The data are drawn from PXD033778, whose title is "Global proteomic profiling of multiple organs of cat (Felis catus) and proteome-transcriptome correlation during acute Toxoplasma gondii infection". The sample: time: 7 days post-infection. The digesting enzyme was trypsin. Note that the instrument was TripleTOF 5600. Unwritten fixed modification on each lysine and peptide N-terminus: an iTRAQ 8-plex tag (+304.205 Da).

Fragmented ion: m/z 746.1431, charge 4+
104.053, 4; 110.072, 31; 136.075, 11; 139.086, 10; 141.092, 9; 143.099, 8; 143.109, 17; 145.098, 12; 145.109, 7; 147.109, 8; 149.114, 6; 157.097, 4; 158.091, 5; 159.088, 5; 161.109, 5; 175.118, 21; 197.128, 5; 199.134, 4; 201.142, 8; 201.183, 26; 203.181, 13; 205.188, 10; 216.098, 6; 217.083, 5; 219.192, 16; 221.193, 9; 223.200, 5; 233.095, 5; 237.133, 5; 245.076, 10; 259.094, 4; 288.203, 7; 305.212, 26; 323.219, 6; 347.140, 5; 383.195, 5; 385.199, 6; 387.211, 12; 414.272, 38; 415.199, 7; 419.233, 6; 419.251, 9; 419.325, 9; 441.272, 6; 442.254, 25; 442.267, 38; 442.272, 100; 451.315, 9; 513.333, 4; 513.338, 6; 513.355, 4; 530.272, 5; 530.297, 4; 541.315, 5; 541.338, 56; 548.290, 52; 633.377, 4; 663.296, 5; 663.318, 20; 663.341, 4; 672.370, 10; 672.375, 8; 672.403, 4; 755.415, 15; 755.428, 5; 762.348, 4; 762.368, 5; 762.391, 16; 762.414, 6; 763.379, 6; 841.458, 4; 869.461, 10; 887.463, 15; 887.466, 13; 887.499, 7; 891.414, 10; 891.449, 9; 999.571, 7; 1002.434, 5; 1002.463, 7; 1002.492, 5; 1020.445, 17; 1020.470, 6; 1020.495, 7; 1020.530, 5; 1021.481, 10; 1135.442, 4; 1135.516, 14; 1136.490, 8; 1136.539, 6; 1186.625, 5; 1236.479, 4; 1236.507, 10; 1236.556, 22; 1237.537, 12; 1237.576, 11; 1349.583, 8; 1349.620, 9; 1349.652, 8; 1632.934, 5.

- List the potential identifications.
  HVMTRLGEKLSDDEVDEMIR, 99%

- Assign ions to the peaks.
  imm(M) 104.053, imm(H) 110.072, y1-NH3 158.091, y1 175.118, y2 288.203, intact tag 305.212, b4++ 387.211, a1 414.272, y3 419.251, b1 442.272, a2 513.338, y4-H2O 530.272, b7-H2O++ 541.315, b2 541.338, y4 548.290, y5 663.318, b3 672.375, b4-H2O 755.415, y6 762.391, y7 891.414

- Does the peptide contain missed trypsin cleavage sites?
  Missed cleavage count: 2; located after R5 and K9.